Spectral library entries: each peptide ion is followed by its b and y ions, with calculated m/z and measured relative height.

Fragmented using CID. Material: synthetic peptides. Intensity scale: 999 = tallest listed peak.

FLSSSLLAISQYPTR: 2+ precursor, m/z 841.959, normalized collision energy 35
[
(261.16,7) (b2)
(276.17,2) (y2)
(348.19,6) (b3)
(373.22,378) (y3)
(435.22,8) (b4)
(468.25,3) (y8²⁺)
(522.26,11) (b5)
(536.28,738) (y4)
(581.33,8) (y10²⁺)
(635.34,59) (b6)
(664.34,352) (y5)
(668.37,3) (y12²⁺)
(711.88,13) (y13²⁺)
(748.42,117) (b7)
(751.37,999) (y6)
(819.46,254) (b8)
(864.46,463) (y7)
(932.55,362) (b9)
(935.49,359) (y8)
(1019.58,187) (b10)
(1048.58,210) (y9)
(1147.64,342) (b11)
(1161.66,37) (y10)
(1248.69,21) (y11)
(1310.70,321) (b12)
(1335.73,13) (y12)
(1407.75,15) (b13)
(1422.76,24) (y13)
(1508.80,18) (b14)
(1535.84,2) (y14)
]

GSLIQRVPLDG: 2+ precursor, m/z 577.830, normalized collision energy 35
[
(191.07,14) (y2)
(258.14,34) (b3)
(304.15,8) (y3)
(328.20,1) (b6²⁺)
(371.23,59) (b4)
(377.73,1) (b7²⁺)
(392.72,2) (y7²⁺)
(401.20,662) (y4)
(426.26,46) (b8²⁺)
(449.26,51) (y8²⁺)
(482.80,236) (b9²⁺)
(499.29,29) (b5)
(500.27,102) (y5)
(505.80,47) (y9²⁺)
(540.31,327) (b10²⁺)
(549.32,7) (y10²⁺)
(655.39,93) (b6)
(656.37,138) (y6)
(754.46,999) (b7)
(784.43,218) (y7)
(851.51,11) (b8)
(897.52,50) (y8)
(964.59,61) (b9)
(1010.60,3) (y9)
]

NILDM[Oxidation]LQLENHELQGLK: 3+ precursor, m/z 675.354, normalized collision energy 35
[
(228.13,40) (b2)
(260.20,1) (y2)
(317.22,1) (y3)
(341.22,20) (b3)
(344.21,1) (y6²⁺)
(412.73,1) (y7²⁺)
(445.28,2) (y4)
(456.25,3) (b4)
(469.76,6) (y8²⁺)
(534.28,8) (y9²⁺)
(558.36,1) (y5)
(590.82,19) (y10²⁺)
(603.28,3) (b5)
(654.85,20) (y11²⁺)
(669.33,1) (b11²⁺)
(687.40,2) (y6)
(711.39,18) (y12²⁺)
(716.36,3) (b6)
(733.85,1) (b12²⁺)
(784.91,22) (y13²⁺)
(824.46,2) (y7)
(842.42,224) (y14²⁺)
(844.42,8) (b7)
(882.93,1) (b15²⁺)
(898.96,999) (y15²⁺)
(938.51,2) (y8)
(939.47,4) (b16²⁺)
(955.51,2) (y16²⁺)
(957.51,2) (b8)
(1067.55,1) (y9)
(1086.55,1) (b9)
(1180.63,2) (y10)
(1466.69,1) (b12)
]

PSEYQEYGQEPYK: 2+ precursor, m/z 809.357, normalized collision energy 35
[
(310.18,52) (y2)
(314.13,134) (b3)
(361.18,4) (y6²⁺)
(407.23,514) (y3)
(477.20,173) (b4)
(507.23,2) (y8²⁺)
(536.27,189) (y4)
(571.26,19) (y9²⁺)
(605.26,193) (b5)
(652.79,35) (y10²⁺)
(664.33,84) (y5)
(717.31,91) (y11²⁺)
(721.35,920) (y6)
(734.30,270) (b6)
(760.83,27) (y12²⁺)
(884.41,999) (y7)
(897.36,231) (b7)
(954.38,36) (b8)
(1013.46,886) (y8)
(1082.44,165) (b9)
(1141.52,558) (y9)
(1211.49,413) (b10)
(1304.58,480) (y10)
(1308.54,19) (b11)
(1433.62,237) (y11)
(1471.60,90) (b12)
(1520.65,165) (y12)
]

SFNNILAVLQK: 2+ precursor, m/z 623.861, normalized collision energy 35
[
(235.11,66) (b2)
(275.17,69) (y2)
(279.68,1) (y5²⁺)
(336.23,2) (y6²⁺)
(349.15,13) (b3)
(388.26,459) (y3)
(449.79,17) (y8²⁺)
(463.19,58) (b4)
(487.32,322) (y4)
(506.81,69) (y9²⁺)
(558.36,487) (y5)
(576.28,430) (b5)
(580.35,79) (y10²⁺)
(671.45,999) (y6)
(689.36,104) (b6)
(760.40,101) (b7)
(784.53,170) (y7)
(859.47,202) (b8)
(898.57,91) (y8)
(972.55,72) (b9)
(1012.61,177) (y9)
(1100.61,80) (b10)
(1159.68,2) (y10)
]

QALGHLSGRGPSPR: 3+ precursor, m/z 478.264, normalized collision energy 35
[
(175.12,52) (y1)
(180.11,6) (y3²⁺)
(200.10,56) (b2)
(228.63,31) (y4²⁺)
(254.14,11) (b5²⁺)
(257.14,13) (y5²⁺)
(272.17,58) (y2)
(313.19,68) (b3)
(335.19,21) (y6²⁺)
(354.20,31) (b7²⁺)
(359.20,21) (y3)
(363.70,135) (y7²⁺)
(370.21,47) (b4)
(407.22,593) (y8²⁺)
(456.26,113) (y4)
(460.76,423) (b9²⁺)
(463.76,939) (y9²⁺)
(489.27,43) (b10²⁺)
(507.27,72) (b5)
(513.28,106) (y5)
(532.29,138) (y10²⁺)
(537.79,52) (b11²⁺)
(560.80,621) (y11²⁺)
(581.31,36) (b12²⁺)
(617.34,999) (y12²⁺)
(620.35,90) (b6)
(629.84,87) (b13²⁺)
(652.86,252) (y13²⁺)
(669.38,160) (y6)
(707.38,7) (b7)
(726.40,23) (y7)
(764.40,5) (b8)
(813.43,2) (y8)
(926.52,1) (y9)
]

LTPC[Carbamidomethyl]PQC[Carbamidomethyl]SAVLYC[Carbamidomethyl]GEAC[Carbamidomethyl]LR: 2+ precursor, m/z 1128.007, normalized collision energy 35
[
(448.23,7) (y3)
(472.22,4) (b4)
(519.27,15) (y4)
(569.28,1) (b5)
(648.31,4) (y5)
(656.31,1) (y11²⁺)
(697.33,2) (b6)
(699.83,1) (y12²⁺)
(705.33,23) (y6)
(779.84,1) (y13²⁺)
(843.87,1) (y14²⁺)
(857.36,5) (b7)
(865.37,70) (y7)
(892.40,145) (y15²⁺)
(944.40,2) (b8)
(972.42,5) (y16²⁺)
(1015.43,9) (b9)
(1020.94,999) (y17²⁺)
(1028.43,96) (y8)
(1071.47,22) (y18²⁺)
(1114.50,23) (b10)
(1141.51,96) (y9)
(1227.59,23) (b11)
(1240.58,33) (y10)
(1311.62,16) (y11)
(1390.65,15) (b12)
(1398.65,23) (y12)
(1550.68,5) (b13)
(1558.68,17) (y13)
(1607.70,1) (b14)
(1686.74,2) (y14)
(1736.74,4) (b15)
(1783.79,50) (y15)
(1807.78,3) (b16)
(1943.82,5) (y16)
(1967.81,2) (b17)
]

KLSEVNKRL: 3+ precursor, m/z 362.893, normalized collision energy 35
[
(132.10,2) (y1)
(208.65,6) (y3²⁺)
(229.63,1) (b4²⁺)
(242.19,5) (b2)
(265.67,32) (y4²⁺)
(279.17,1) (b5²⁺)
(288.20,19) (y2)
(315.21,240) (y5²⁺)
(329.22,2) (b3)
(336.19,5) (b6²⁺)
(379.73,10) (y6²⁺)
(400.24,3) (b7²⁺)
(416.30,41) (y3)
(423.25,374) (y7²⁺)
(458.26,44) (b4)
(478.29,5) (b8²⁺)
(479.79,999) (y8²⁺)
(530.34,54) (y4)
(557.33,9) (b5)
(629.41,9) (y5)
(671.37,2) (b6)
(758.45,4) (y6)
(799.47,1) (b7)
(845.48,1) (y7)
]

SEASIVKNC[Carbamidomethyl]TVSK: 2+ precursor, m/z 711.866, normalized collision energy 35
[
(217.08,100) (b2)
(234.14,176) (y2)
(288.12,127) (b3)
(333.21,66) (y3)
(358.20,90) (b7²⁺)
(375.15,88) (b4)
(415.22,3) (b8²⁺)
(418.72,15) (y7²⁺)
(434.26,97) (y4)
(468.25,30) (y8²⁺)
(488.24,58) (b5)
(495.24,7) (b9²⁺)
(524.79,81) (y9²⁺)
(545.76,18) (b10²⁺)
(568.31,286) (y10²⁺)
(587.30,93) (b6)
(594.29,228) (y5)
(595.30,92) (b11²⁺)
(603.83,608) (y11²⁺)
(638.81,32) (b12²⁺)
(668.35,34) (y12²⁺)
(715.40,6) (b7)
(829.44,43) (b8)
(836.43,853) (y7)
(935.50,999) (y8)
(989.47,72) (b9)
(1048.58,193) (y9)
(1090.52,71) (b10)
(1135.61,137) (y10)
(1189.59,205) (b11)
(1206.65,77) (y11)
(1276.62,105) (b12)
]

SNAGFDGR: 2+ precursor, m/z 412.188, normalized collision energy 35
[
(175.12,125) (y1)
(202.08,545) (b2)
(232.14,121) (y2)
(273.12,373) (b3)
(276.13,23) (y5²⁺)
(311.65,137) (y6²⁺)
(330.14,155) (b4)
(347.17,430) (y3)
(368.67,184) (y7²⁺)
(477.21,94) (b5)
(494.24,423) (y4)
(551.26,875) (y5)
(592.24,117) (b6)
(622.29,999) (y6)
(649.26,26) (b7)
(736.34,7) (y7)
]

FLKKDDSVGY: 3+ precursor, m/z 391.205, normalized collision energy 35
[
(182.08,129) (y1)
(195.13,2) (b3²⁺)
(239.10,87) (y2)
(259.18,1) (b4²⁺)
(261.16,46) (b2)
(316.69,2) (b5²⁺)
(338.17,3) (y3)
(374.21,11) (b6²⁺)
(389.25,1) (b3)
(392.18,1) (y7²⁺)
(417.72,2) (b7²⁺)
(425.20,2) (y4)
(456.23,5) (y8²⁺)
(467.26,240) (b8²⁺)
(495.77,999) (b9²⁺)
(512.77,3) (y9²⁺)
(517.35,1) (b4)
(540.23,2) (y5)
(632.38,1) (b5)
(655.26,3) (y6)
(747.40,1) (b6)
(783.35,1) (y7)
(834.44,1) (b7)
]

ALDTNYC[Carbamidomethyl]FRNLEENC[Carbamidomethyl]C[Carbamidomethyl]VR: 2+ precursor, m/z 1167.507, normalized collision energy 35
[
(401.20,3) (b4)
(434.22,7) (y3)
(515.25,4) (b5)
(571.26,1) (b9²⁺)
(594.25,15) (y4)
(597.26,1) (y9²⁺)
(628.28,1) (b10²⁺)
(675.31,8) (y10²⁺)
(678.31,4) (b6)
(708.29,96) (y5)
(748.84,14) (y11²⁺)
(813.86,1) (b13²⁺)
(828.86,15) (y12²⁺)
(837.33,124) (y6)
(838.34,38) (b7)
(910.39,26) (y13²⁺)
(950.90,16) (b15²⁺)
(966.38,47) (y7)
(967.41,37) (y14²⁺)
(985.41,5) (b8)
(1017.93,999) (y15²⁺)
(1075.45,57) (y16²⁺)
(1079.46,36) (y8)
(1080.45,22) (b17²⁺)
(1131.99,7) (y17²⁺)
(1141.51,37) (b9)
(1193.50,67) (y9)
(1255.55,15) (b10)
(1349.60,1) (y10)
(1368.64,17) (b11)
(1496.67,2) (y11)
(1497.68,89) (b12)
(1626.72,72) (b13)
(1656.70,1) (y12)
(1740.76,15) (b14)
(1900.80,5) (b15)
]

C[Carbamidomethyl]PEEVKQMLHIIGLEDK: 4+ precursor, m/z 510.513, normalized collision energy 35
[
(147.11,41) (y1)
(196.09,7) (y3²⁺)
(258.09,70) (b2)
(262.14,405) (y2)
(281.15,17) (y5²⁺)
(308.84,18) (y8³⁺)
(337.69,53) (y6²⁺)
(346.54,69) (y9³⁺)
(372.17,14) (b6²⁺)
(387.13,117) (b3)
(390.22,17) (y10³⁺)
(391.18,101) (y3)
(394.23,97) (y7²⁺)
(418.20,518) (b10³⁺)
(432.90,70) (y11³⁺)
(436.20,90) (b7²⁺)
(455.89,176) (b11³⁺)
(462.76,167) (y8²⁺)
(493.59,626) (b12³⁺)
(501.72,999) (b8²⁺)
(504.27,254) (y4)
(516.18,109) (b4)
(519.30,57) (y9²⁺)
(550.29,137) (b14³⁺)
(551.64,93) (y14³⁺)
(558.26,81) (b9²⁺)
(561.29,716) (y5)
(584.82,181) (y10²⁺)
(593.30,306) (b15³⁺)
(594.65,315) (y15³⁺)
(615.24,268) (b5)
(626.79,999) (b10²⁺)
(627.00,999) (y16³⁺)
(648.85,438) (y11²⁺)
(674.37,939) (y6)
(683.34,276) (b11²⁺)
(712.90,154) (y12²⁺)
(739.88,72) (b12²⁺)
(743.34,62) (b6)
(762.43,48) (y13²⁺)
(768.39,205) (b13²⁺)
(787.46,182) (y7)
(824.93,149) (b14²⁺)
(826.96,28) (y14²⁺)
(871.40,11) (b7)
(889.45,36) (b15²⁺)
(891.48,31) (y15²⁺)
(924.51,25) (y8)
(1002.44,3) (b8)
(1037.60,6) (y9)
(1115.52,8) (b9)
(1168.64,2) (y10)
(1296.70,1) (y11)
]

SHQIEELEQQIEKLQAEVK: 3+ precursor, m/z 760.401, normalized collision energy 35
[
(225.10,143) (b2)
(246.18,57) (y2)
(298.15,29) (b5²⁺)
(344.21,39) (y6²⁺)
(353.16,97) (b3)
(375.22,50) (y3)
(408.25,55) (y7²⁺)
(419.21,49) (b7²⁺)
(446.26,90) (y4)
(466.24,96) (b4)
(472.77,28) (y8²⁺)
(483.73,70) (b8²⁺)
(529.32,27) (y9²⁺)
(574.32,135) (y5)
(593.35,83) (y10²⁺)
(595.28,140) (b5)
(611.79,60) (b10²⁺)
(657.37,73) (y11²⁺)
(668.33,87) (b11²⁺)
(687.40,182) (y6)
(724.33,275) (b6)
(732.85,444) (b12²⁺)
(778.44,76) (y13²⁺)
(815.50,100) (y7)
(837.41,135) (b7)
(842.96,74) (y14²⁺)
(853.44,292) (b14²⁺)
(907.48,288) (y15²⁺)
(917.47,130) (b15²⁺)
(944.54,173) (y8)
(952.99,63) (b16²⁺)
(964.02,599) (y16²⁺)
(966.45,112) (b8)
(1017.51,193) (b17²⁺)
(1028.05,999) (y17²⁺)
(1057.63,76) (y9)
(1067.04,100) (b18²⁺)
(1094.51,34) (b9)
(1096.58,53) (y18²⁺)
(1185.68,52) (y10)
(1222.57,57) (b10)
(1313.74,15) (y11)
(1335.65,43) (b11)
(1464.70,34) (b12)
(1592.79,3) (b13)
]